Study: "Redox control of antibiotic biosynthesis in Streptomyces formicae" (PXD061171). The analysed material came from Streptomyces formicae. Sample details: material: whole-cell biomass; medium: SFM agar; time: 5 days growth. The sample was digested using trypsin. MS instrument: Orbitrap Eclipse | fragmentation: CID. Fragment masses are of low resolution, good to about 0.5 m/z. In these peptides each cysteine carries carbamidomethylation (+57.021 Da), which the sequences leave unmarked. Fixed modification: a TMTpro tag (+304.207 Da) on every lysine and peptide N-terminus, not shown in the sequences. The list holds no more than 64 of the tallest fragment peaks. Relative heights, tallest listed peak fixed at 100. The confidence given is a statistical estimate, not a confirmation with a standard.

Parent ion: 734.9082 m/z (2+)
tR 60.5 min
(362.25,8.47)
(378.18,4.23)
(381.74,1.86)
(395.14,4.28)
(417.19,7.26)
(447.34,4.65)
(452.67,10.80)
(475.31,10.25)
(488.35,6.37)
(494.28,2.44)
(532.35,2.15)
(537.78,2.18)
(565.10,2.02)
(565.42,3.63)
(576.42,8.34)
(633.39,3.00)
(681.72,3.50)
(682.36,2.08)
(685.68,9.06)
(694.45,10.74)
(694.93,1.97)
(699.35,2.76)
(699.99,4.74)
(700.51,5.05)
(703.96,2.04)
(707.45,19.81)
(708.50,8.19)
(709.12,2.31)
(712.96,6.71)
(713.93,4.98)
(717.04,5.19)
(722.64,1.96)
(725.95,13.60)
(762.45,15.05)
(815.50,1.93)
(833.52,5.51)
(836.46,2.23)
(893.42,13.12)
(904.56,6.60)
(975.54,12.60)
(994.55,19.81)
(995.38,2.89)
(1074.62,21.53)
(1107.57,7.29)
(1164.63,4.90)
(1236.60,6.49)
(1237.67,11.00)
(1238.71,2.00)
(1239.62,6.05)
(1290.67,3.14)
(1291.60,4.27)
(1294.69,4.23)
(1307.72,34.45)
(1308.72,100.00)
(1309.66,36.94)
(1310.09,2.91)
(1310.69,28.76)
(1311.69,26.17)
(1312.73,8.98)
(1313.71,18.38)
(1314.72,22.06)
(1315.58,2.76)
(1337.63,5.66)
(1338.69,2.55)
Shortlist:
  GLTGEAAAVYGR (secure, 99%)
Mods: only the fixed ones; Elemental formula: C58[13C]7H106N16[15N]2O20; Matched intensity: 35%; Backbone bonds with an ion: 11 of 11; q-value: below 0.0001; Protein: Nitrate/nitrite transporter (KY5_3115c, A0A291Q9I2); Residues: 353-364; Organism: Streptomyces formicae; Observed mass: 1467.802 Da; Order not shown by the fragments: none
Fragment assignments: 362.25 b1; 378.18 y3-17; 395.14 y3; 447.34 a2; 475.31 b2; 494.28 y4; 565.42 y5; 576.42 b3; 633.39 b4; 707.45 y7; 708.50 y7 13C; 725.95 precursor-18^2+; 762.45 b5; 815.50 b6-18; 833.52 b6; 836.46 y8; 893.42 y9; 904.56 b7; 975.54 b8; 994.55 y10; 995.38 y10 13C; 1074.62 b9; 1107.57 y11; 1237.67 b10; 1238.71 b10 13C; 1294.69 b11